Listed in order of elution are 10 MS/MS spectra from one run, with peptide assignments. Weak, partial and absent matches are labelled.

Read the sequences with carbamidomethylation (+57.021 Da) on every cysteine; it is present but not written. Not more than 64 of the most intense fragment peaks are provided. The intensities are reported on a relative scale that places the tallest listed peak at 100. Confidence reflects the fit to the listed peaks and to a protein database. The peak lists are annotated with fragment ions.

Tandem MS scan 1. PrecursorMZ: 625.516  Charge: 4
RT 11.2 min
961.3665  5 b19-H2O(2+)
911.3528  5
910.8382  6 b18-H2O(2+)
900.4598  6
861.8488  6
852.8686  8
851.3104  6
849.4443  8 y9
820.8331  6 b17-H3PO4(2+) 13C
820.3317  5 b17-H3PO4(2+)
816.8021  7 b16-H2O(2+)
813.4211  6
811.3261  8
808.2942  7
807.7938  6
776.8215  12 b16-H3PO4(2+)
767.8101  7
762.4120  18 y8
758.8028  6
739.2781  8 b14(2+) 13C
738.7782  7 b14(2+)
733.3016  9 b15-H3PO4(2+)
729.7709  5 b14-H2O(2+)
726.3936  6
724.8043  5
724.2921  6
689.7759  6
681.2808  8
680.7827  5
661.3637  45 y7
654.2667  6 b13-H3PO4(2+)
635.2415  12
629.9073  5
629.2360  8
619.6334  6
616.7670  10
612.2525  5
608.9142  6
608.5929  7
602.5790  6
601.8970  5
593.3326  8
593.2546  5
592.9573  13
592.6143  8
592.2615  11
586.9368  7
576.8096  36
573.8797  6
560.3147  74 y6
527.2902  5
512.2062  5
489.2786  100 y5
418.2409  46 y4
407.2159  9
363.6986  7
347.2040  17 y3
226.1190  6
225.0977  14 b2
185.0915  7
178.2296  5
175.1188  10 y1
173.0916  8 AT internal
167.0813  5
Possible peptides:
1) HSDSGS(ph)DSKHDATASSSTTAAATAR	less likely
2) HSDSGSDS(ph)KHDATASSSTTAAATAR	less likely
3) HSDS(ph)GSDSKHDATASSSTTAAATAR	less likely
4) HSDSGSDSKHDAT(ph)ASSSTTAAATAR	less likely

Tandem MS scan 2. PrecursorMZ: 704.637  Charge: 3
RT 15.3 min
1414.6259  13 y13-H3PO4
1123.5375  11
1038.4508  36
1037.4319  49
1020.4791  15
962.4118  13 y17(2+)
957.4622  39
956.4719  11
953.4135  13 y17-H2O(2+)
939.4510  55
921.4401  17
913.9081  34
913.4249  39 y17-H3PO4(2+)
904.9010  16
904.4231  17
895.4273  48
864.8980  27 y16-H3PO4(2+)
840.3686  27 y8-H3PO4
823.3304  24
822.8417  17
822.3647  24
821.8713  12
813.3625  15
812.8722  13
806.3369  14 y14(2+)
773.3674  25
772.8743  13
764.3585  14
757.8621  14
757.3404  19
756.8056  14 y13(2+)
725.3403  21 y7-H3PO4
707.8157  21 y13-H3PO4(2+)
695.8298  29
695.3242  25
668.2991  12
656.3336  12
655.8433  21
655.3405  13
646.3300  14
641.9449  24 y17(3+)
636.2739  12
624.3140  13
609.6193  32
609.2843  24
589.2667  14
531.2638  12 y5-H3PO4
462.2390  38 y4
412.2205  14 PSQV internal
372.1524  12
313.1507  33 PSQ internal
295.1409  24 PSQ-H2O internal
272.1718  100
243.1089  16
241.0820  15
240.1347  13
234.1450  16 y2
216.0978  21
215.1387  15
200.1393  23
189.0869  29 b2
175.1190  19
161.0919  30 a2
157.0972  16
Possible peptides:
1) STPSQVTSEEKDGHS(ph)PMSK	almost certain

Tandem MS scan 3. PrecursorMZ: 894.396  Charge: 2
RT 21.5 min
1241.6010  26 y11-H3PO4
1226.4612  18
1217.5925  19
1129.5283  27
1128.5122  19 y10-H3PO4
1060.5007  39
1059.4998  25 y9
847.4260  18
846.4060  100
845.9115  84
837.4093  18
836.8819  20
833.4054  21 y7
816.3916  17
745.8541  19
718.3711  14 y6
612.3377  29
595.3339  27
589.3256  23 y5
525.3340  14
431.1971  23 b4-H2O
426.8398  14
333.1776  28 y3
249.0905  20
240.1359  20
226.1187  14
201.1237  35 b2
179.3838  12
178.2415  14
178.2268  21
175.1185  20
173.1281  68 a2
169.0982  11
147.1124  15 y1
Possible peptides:
1) TVTM(ox)IS(ph)PEDEQKGEK	almost certain

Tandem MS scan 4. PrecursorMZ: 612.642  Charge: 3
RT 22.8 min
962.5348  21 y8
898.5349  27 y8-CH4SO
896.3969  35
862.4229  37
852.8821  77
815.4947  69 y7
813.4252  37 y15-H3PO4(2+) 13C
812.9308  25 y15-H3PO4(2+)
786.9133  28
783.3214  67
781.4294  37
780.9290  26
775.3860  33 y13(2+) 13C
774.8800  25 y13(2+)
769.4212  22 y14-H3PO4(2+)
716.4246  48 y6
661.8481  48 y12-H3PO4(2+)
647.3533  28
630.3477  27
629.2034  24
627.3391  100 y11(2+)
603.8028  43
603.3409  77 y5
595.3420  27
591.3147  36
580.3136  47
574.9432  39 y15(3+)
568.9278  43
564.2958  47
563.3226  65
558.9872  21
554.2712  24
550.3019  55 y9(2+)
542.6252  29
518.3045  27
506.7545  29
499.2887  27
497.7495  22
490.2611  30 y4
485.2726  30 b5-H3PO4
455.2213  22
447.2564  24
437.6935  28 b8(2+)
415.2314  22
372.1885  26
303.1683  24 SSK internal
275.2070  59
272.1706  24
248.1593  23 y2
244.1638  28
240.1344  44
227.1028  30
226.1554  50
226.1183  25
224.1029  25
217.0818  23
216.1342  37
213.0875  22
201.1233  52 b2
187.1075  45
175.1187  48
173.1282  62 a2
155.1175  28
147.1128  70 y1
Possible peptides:
1) ISSKS(ph)PGHM(ox)VILNQTK	almost certain

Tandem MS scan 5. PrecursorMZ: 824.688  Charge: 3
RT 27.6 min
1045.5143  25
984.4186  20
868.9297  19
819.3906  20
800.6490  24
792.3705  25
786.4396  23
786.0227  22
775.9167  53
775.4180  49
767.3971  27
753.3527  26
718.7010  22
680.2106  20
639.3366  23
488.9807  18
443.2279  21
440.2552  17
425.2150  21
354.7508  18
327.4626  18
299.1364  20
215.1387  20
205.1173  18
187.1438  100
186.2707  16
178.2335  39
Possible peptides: unassigned

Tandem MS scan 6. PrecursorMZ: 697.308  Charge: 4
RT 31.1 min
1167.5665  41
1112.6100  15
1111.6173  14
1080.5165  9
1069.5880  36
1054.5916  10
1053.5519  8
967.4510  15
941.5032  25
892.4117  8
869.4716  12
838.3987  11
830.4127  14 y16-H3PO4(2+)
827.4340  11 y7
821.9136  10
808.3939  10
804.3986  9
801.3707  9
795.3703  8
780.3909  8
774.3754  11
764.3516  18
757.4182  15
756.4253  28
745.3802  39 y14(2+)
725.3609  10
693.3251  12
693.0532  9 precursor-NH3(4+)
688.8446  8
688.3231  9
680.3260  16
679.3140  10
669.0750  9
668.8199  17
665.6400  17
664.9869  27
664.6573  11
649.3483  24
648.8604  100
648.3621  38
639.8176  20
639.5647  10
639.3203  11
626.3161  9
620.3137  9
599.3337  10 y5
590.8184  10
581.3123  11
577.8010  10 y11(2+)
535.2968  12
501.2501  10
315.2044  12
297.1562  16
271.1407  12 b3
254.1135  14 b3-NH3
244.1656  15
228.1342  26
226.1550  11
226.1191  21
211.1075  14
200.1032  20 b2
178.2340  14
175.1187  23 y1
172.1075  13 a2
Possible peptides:
1) QAAQATGS(ph)PHTS(ph)PTHGGGRPMPMPVR	more likely than not
2) QAAQAT(ph)GSPHTS(ph)PTHGGGRPMPMPVR	less likely
3) QAAQATGS(ph)PHT(ph)SPTHGGGRPMPMPVR	less likely

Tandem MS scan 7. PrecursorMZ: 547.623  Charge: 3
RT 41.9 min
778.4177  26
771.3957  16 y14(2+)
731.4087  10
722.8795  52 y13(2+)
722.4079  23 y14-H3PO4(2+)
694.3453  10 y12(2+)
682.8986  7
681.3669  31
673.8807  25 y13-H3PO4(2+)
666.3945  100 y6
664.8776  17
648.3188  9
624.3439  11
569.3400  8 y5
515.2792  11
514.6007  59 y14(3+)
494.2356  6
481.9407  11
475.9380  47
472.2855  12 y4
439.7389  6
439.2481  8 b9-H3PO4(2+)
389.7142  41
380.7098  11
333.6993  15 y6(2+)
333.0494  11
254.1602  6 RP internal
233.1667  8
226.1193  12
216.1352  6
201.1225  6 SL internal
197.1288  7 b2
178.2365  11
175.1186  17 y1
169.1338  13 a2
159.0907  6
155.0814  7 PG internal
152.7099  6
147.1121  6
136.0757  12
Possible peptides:
1) VPGSLRPST(ph)PPPLSR	about even
2) VPGSLRPS(ph)TPPPLSR	less likely
3) VPGS(ph)LRPSTPPPLSR	less likely

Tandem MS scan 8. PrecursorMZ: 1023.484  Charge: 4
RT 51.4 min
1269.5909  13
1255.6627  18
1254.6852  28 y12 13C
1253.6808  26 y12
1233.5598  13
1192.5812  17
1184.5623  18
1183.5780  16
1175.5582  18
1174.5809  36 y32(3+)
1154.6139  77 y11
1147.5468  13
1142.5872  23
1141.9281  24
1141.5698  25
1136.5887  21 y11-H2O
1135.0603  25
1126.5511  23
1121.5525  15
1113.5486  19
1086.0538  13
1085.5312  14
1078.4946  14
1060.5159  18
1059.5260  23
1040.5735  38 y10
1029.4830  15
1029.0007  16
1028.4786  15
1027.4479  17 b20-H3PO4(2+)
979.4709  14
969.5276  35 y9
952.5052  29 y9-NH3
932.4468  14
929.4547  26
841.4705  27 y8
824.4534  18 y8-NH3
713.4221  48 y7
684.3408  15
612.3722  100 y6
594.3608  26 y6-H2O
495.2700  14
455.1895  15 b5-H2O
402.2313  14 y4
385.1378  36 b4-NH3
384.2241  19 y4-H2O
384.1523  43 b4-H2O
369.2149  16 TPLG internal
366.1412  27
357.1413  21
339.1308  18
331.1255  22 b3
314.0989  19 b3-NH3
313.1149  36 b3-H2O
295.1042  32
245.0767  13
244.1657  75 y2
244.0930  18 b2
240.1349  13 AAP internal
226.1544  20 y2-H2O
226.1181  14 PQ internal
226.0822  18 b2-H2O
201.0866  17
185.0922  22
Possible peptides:
1) ENSAAPS(ph)PGRPQSAS(ph)PAKEEQKSETLVNAQQTPLGTPK	about even
2) ENSAAPSPGRPQS(ph)AS(ph)PAKEEQKSETLVNAQQTPLGTPK	less likely
3) ENSAAPS(ph)PGRPQS(ph)ASPAKEEQKSETLVNAQQTPLGTPK	less likely
4) ENSAAPSPGRPQSAS(ph)PAKEEQKS(ph)ETLVNAQQTPLGTPK	less likely

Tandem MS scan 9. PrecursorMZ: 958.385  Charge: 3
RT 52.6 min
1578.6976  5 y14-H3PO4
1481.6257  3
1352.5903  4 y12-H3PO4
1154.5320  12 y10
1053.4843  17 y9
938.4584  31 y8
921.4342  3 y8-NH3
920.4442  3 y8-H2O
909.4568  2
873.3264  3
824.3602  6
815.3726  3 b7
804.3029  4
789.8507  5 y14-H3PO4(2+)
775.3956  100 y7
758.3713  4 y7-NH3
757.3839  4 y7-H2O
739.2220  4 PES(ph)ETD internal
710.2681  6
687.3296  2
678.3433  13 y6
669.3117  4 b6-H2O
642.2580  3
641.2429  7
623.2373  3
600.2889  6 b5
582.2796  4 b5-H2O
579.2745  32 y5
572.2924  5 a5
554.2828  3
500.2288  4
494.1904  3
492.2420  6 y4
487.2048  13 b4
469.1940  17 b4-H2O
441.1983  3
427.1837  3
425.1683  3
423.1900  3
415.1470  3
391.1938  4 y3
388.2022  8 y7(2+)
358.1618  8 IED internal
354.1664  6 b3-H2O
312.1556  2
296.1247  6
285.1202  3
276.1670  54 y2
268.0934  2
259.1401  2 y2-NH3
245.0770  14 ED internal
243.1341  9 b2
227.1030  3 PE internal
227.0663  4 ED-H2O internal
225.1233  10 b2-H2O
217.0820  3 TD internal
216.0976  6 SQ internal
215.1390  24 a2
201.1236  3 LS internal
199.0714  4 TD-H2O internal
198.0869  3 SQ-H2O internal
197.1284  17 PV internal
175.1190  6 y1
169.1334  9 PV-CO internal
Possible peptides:
1) EIEDLSQSQS(ph)PES(ph)ETDYPVSTDTR	more likely than not
2) EIEDLSQS(ph)QSPES(ph)ETDYPVSTDTR	less likely

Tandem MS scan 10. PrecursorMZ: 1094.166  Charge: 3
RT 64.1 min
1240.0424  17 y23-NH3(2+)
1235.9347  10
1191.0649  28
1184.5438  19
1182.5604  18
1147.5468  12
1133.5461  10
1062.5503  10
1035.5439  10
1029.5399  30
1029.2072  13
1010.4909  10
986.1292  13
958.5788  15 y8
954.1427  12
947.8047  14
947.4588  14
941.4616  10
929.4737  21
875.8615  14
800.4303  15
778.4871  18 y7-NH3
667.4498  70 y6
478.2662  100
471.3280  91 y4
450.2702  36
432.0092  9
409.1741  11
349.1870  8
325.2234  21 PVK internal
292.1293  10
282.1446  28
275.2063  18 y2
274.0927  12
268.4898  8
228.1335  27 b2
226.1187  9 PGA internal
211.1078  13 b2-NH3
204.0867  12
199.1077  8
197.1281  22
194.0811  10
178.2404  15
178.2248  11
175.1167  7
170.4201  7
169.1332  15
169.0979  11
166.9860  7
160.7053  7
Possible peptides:
1) VQPPS(ph)PVPPGAEASDSSDDES(ph)LYQPVPVKK	less likely
2) VQPPS(ph)PVPPGAEASDSS(ph)DDESLYQPVPVKK	less likely
3) VQPPS(ph)PVPPGAEAS(ph)DSSDDESLYQPVPVKK	less likely
4) VQPPS(ph)PVPPGAEASDS(ph)SDDESLYQPVPVKK	less likely

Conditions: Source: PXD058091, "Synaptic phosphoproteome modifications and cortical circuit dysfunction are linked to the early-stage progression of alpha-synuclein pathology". Organism of origin: Mus musculus. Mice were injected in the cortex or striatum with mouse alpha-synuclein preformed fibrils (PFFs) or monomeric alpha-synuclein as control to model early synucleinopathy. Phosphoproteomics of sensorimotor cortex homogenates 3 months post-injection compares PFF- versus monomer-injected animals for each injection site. Recorded for this sample: strain: C57; material: sensorimotor cortex homogenate; treatment: monomeric alpha-synuclein (control); time: 3 months post-injection; extract: phosphopeptide enrichment (PolyMAC). Proteolysis was carried out with trypsin. Tandem mass spectra were obtained on Orbitrap Fusion Lumos by means of HCD fragmentation.